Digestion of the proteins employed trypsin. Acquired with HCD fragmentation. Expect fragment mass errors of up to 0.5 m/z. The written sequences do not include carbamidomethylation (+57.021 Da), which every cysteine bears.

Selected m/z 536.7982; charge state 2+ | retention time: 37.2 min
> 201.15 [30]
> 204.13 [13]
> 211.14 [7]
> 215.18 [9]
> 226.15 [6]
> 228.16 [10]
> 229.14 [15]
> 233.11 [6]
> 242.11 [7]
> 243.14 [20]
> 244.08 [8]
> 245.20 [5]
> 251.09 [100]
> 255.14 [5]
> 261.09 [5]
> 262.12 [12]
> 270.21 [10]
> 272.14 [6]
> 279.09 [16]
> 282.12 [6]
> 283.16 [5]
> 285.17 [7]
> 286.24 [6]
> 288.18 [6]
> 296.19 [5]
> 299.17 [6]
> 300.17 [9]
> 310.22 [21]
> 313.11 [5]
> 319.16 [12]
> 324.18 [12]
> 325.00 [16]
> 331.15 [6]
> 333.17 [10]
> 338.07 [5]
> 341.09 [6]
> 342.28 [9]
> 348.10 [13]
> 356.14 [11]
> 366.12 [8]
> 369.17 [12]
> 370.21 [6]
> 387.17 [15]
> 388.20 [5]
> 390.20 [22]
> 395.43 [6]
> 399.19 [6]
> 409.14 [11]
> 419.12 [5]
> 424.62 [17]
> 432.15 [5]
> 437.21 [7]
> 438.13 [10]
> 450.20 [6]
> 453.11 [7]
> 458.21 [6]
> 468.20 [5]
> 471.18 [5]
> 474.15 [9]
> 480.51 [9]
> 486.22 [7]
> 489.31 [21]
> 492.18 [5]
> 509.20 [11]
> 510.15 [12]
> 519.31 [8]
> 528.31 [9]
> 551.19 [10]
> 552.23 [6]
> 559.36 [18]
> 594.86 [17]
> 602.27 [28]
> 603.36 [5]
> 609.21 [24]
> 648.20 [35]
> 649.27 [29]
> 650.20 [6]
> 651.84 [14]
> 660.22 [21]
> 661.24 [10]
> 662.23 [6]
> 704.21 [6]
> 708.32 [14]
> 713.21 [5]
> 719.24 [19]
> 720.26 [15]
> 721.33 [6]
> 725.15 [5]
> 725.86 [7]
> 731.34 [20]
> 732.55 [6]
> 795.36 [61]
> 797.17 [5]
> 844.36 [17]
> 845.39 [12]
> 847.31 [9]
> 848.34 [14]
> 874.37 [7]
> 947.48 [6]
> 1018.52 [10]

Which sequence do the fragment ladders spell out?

Given a precursor m/z of 536.7982 and a charge of 2+, the neutral mass equals 1071.582 Da.

From a start of water plus a proton (19.018), the y ions read from the C-terminal end:
y2 204.13: +185.11 = maybe A + N, or G + K/Q; order not shown
y3 319.16: +115.03 = D
y4 390.20: +71.04 = A
y5 489.31: +99.11 = V
y6 602.27: +112.96 = L/I
y7 731.34: +129.07 = E
y8 844.36: +113.02 = L/I
How far from the last y ion to MH+? 228.23 = maybe D + L/I, or E + V, or M + P, or N + N; order not shown

b ladder, read from the N-terminal end, beginning with a proton (1.007):
b2 229.14: +228.13 = maybe D + L/I, or E + V, or M + P, or N + N; order not shown
b3 342.28: +113.14 = L/I

Reading, N- to C-terminus: [228.13 Da]LELVAD[185.11 Da] (unresolved stretches are given as masses). Mass does not tell L from I, so L stands for either.

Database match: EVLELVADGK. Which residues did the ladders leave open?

- EV: calculated 228.111, observed 228.13
- GK: calculated 185.116, observed 185.11
Whole peptide: calculated 1071.581 Da, measured 1071.582.

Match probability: 98%
Labelled peaks: a2 at 201.15, y6 at 602.27, y4 at 390.20, y5 at 489.31, y7 at 731.34, y8 at 844.36, b2 at 229.14, y2 at 204.13, b3-H2O at 324.18, y3 at 319.16, b3 at 342.28, b4-H2O at 453.11, b2-H2O at 211.14, y6 isotope at 603.36